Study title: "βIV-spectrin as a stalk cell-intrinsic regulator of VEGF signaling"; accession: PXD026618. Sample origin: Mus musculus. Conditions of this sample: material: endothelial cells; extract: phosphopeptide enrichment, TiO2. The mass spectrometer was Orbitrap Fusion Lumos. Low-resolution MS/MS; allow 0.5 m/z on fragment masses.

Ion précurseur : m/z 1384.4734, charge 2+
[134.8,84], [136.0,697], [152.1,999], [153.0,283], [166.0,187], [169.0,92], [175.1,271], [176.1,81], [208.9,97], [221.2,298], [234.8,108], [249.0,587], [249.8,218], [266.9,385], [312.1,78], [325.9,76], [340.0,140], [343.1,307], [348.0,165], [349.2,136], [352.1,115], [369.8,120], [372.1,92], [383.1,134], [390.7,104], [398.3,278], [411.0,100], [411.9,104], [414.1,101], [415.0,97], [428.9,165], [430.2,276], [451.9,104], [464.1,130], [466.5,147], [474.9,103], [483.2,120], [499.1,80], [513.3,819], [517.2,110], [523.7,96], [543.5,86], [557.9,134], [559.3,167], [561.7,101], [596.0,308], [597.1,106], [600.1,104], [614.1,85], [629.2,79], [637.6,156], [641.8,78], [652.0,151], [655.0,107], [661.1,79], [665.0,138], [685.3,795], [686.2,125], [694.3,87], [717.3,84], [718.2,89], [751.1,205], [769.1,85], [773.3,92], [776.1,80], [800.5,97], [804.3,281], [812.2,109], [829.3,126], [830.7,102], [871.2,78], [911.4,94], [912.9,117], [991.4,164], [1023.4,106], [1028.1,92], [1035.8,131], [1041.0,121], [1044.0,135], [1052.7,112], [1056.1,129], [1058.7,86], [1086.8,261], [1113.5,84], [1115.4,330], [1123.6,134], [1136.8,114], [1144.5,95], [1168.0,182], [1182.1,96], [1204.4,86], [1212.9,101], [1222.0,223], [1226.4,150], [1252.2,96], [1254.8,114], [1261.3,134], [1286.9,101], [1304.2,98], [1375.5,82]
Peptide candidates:
* EHYS[Phospho]DS[Phospho]EEEEEEGEEDGDVAPAR, probability 0.99
Chemical formula: C104H152N28O57P2
Backbone bonds with an ion: 9 of 22
From protein: Inner nuclear membrane protein Man1 (Lemd3, Q9WU40)
Location: 258-280
Protein's organism: Mus musculus
Neutral mass: 2766.932 Da
Stretches of unproven order: E1-H2, D5-E12, G13-D16, G17-D18, P21-A22
Fragment annotation:
| m/z | ion |
|---|---|
| 136.0 | imm. Y |
| 175.1 | y1 |
| 249.0 | b2-H2O |
| 266.9 | b2 |
| 343.1 | y3 |
| 414.1 | y4 |
| 430.2 | b3 |
| 499.1 | b4-H3PO4 |
| 513.3 | y5 |
| 597.1 | b4 |
| 614.1 | b5-H3PO4 |
| 685.3 | y7 |
| 686.2 | y7 13C |
| 871.2 | b14-H3PO4++ |
| 1115.4 | y11 |
| 1375.5 | precursor-H2O++ |